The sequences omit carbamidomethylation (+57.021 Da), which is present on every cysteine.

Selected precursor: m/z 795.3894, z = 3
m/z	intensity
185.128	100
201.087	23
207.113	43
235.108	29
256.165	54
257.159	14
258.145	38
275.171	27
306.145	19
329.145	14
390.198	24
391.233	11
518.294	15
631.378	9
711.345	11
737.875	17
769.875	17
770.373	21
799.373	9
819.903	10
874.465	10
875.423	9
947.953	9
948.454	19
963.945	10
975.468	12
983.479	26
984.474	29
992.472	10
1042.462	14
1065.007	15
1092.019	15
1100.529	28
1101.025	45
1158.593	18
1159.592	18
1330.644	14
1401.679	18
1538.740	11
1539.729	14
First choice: AIAYAEQVHAGN(+0.98)HFNELKDQK
How sure: 0.95
Modifications: deamidation on N12; Elemental formula: C105H158N30O34; Source protein: Rubrerythrin (Cthe_1771, A3DGB3); Protein positions: 47-67; Measured neutral mass: 2383.146 Da; Order not shown by the fragments: A1-I2, Y4-A5, E6-V8, G11-N12, H13-F14, N15-E16, Q20-K21
What each peak is: 185.128 b2, 201.087 AE internal, 207.113 AY-CO internal, 235.108 AY internal, 256.165 b3, 257.159 y2-H2O, 258.145 y2-NH3, 275.171 y2, 306.145 AYA internal, 329.145 AEQ internal, 390.198 y3, 518.294 y4, 631.378 y5, 769.875 y13++, 770.373 y13++ iso1, 874.465 y7, 947.953 y16++, 948.454 y16++ iso1, 1065.007 y18++, 1092.019 y19-NH3++, 1100.529 y19++, 1101.025 y19++ iso1, 1158.593 y9, 1159.592 y9 iso1, 1330.644 y11, 1401.679 y12, 1538.740 y13

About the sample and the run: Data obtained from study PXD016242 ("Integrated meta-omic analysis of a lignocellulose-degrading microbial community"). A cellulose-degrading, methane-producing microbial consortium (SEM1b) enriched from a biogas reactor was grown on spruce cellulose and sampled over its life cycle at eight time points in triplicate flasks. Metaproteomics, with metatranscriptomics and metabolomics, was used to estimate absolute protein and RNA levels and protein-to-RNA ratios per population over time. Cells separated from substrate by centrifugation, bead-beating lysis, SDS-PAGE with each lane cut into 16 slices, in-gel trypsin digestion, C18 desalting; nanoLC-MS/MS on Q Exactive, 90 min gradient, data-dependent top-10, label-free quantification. Recorded for this sample: organism: SEM1b microbial consortium (Ruminiclostridium thermocellum, Coprothermobacter proteolyticus, Methanothermobacter thermautotrophicus and others); material: cells from culture; medium: spruce cellulose medium; time: 13 h. Proteins were proteolysed with trypsin. Instrument: Q Exactive (fragmentation by HCD).